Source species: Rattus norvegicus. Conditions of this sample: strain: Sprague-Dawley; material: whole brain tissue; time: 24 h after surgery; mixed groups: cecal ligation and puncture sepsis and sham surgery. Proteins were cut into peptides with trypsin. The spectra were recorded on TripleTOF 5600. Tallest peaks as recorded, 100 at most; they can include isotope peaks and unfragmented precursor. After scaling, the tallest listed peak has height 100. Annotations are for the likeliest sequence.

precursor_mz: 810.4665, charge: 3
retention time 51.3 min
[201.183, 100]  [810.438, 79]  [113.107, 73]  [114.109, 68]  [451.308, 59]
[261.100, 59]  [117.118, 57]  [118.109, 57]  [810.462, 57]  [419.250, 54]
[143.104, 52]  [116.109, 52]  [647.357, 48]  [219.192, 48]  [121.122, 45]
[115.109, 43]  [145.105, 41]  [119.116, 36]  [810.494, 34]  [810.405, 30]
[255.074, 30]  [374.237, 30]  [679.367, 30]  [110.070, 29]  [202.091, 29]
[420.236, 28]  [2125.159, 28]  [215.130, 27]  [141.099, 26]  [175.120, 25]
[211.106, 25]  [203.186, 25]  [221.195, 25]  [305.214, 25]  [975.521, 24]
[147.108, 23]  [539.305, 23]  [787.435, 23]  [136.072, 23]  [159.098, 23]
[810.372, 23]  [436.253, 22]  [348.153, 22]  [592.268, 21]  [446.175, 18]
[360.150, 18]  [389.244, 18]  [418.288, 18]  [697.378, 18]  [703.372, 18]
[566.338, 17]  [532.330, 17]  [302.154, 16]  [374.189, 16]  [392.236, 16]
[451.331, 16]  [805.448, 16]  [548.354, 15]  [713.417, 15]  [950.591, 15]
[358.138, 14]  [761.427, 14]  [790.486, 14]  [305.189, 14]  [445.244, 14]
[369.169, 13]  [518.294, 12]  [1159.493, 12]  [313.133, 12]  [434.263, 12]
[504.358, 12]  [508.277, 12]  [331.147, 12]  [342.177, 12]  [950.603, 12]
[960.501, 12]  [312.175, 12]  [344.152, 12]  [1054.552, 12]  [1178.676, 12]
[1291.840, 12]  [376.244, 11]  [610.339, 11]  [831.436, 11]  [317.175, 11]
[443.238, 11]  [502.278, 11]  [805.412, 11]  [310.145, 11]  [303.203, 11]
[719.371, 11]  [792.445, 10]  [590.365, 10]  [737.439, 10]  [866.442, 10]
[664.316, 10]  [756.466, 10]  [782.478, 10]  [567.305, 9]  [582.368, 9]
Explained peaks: y_1 175.120, y_3 389.244, y_4 518.294, y_5 950.591, b_1 419.250, b_2 532.330, b_3 647.357, b_5 805.448, b_7 975.521, b_5-H2O 787.435, b_14-NH3 2125.159, precursor^3+ 810.462, Y immonium 136.072, intact tag 305.214, tag reporter 113.107, tag reporter 114.109, tag reporter 115.109, tag reporter 116.109, tag reporter 117.118, tag reporter 118.109, tag reporter 119.116, tag reporter 121.122
Matches:
1. [iTRAQ8plex]-NLDGTLGYLLDK[iTRAQ8plex]ETLR | 90%
Modified residues: an iTRAQ 8-plex tag on the N-terminus and an iTRAQ 8-plex tag on K12; Bond coverage: 9 of 15; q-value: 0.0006; Source protein: Zyg-11 related, cell cycle regulator (Zer1, A0ABK0LLN4); Organism: Rattus norvegicus; Observed mass: 2428.378 Da